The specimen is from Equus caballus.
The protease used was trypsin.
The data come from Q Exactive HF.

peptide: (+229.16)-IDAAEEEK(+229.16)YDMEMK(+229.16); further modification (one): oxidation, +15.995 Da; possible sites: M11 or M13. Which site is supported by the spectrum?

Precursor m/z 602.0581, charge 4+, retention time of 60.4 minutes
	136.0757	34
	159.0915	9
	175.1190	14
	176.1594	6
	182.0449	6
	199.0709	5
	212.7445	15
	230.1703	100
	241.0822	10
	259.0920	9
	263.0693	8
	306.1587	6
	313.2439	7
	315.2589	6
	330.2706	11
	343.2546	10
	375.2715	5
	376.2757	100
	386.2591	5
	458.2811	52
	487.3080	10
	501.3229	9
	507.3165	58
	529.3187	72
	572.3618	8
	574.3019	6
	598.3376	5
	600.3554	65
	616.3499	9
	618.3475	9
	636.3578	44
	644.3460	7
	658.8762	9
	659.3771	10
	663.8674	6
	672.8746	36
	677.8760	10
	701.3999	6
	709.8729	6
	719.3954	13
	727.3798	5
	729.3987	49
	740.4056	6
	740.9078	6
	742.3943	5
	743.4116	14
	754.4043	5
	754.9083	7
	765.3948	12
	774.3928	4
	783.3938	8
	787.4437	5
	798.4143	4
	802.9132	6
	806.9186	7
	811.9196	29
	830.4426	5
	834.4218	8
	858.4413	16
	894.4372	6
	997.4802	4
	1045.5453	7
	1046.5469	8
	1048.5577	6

Site assignment: M11 ((+229.16)-IDAAEEEK(+229.16)YDM(+15.99)EMK(+229.16)). Evidence: y2 at 507.3165 and y3 at 636.3578. Fits M11. Does not fit M13.

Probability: 99%
Fragment ions: 136.0757 = imm. Y | 230.1703 = intact tag | 241.0822 = internal-EE-H2O | 259.0920 = internal-EE | 263.0693 = internal-DM(+15.99) | 315.2589 = a1 | 343.2546 = b1 | 376.2757 = y1 | 458.2811 = b2 | 487.3080 = internal-EK(+229.16) | 501.3229 = a3 | 507.3165 = y2 | 529.3187 = b3 | 572.3618 = a4 | 598.3376 = internal-EEK(+229.16)-H2O | 600.3554 = b4 | 616.3499 = internal-EEK(+229.16) | 618.3475 = y3-H2O | 636.3578 = y3 | 663.8674 = b8-H2O++ | 672.8746 = b8++ | 677.8760 = y7-CH4SO++ | 701.3999 = a5 | 709.8729 = y7++ | 719.3954 = y4-CH4SO | 729.3987 = b5 | 742.3943 = y8-CH4SO++ | 754.4043 = b9++ | 754.9083 = b9++ isotope | 765.3948 = y4-H2O | 774.3928 = y8++ | 783.3938 = y4 | 802.9132 = b10-H2O++ | 811.9196 = b10++ | 830.4426 = a6 | 834.4218 = y5-CH4SO | 858.4413 = b6 | 894.4372 = y10-H2O++ | 997.4802 = y6-CH4SO